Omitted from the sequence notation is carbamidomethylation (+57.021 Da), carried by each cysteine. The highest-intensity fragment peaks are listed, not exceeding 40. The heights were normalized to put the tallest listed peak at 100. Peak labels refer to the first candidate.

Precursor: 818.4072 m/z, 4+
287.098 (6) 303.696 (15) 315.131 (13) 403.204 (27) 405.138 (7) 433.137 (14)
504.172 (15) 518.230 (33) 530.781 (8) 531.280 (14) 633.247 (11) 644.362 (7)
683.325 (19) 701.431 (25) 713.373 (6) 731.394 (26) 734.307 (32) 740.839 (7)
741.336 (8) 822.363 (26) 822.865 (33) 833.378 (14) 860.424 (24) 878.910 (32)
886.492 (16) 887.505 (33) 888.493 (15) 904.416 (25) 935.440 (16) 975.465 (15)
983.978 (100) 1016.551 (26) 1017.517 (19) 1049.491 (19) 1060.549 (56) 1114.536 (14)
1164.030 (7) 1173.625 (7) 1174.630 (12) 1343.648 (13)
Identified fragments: 403.204 y3; 518.230 y4; 633.247 y5; 734.307 y6; 833.378 y7; 904.416 y8; 1114.536 y10; 1343.648 y13; 740.839 y14^2; 822.363 y15^2; 878.910 y16^2; 935.440 y17^2; 983.978 y18^2; 1049.491 y19^2; 531.280 b5; 731.394 b7; 1060.549 b10; 530.781 b10^2; 1173.625 b11; 975.465 y18-NH3^2; 713.373 b7-H2O; 741.336 y14^2 13C; 822.865 y15^2 13C
Best match: TVSKDTVITDIMPLIYDSAAPIAVTDDNNR plus a sodium ion in place of a proton (+21.982 Da), site not determined (probable)
Protein: Quaternary amine transport ATP-binding protein (IGS65_002935, A0AAX1K3U8)
Taxon: Streptococcus mutans

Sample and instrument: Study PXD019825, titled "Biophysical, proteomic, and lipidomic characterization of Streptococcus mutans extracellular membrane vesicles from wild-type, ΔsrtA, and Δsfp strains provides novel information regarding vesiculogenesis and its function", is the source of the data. Sample species: Streptococcus mutans serotype C. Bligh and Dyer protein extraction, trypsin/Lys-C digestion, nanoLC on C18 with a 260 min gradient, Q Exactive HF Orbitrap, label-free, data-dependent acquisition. Conditions of this sample: material: cytoplasmic membrane; medium: Terleckyj defined medium; genotype: srtA deletion. Digest: trypsin. Instrument of acquisition: Q Exactive HF.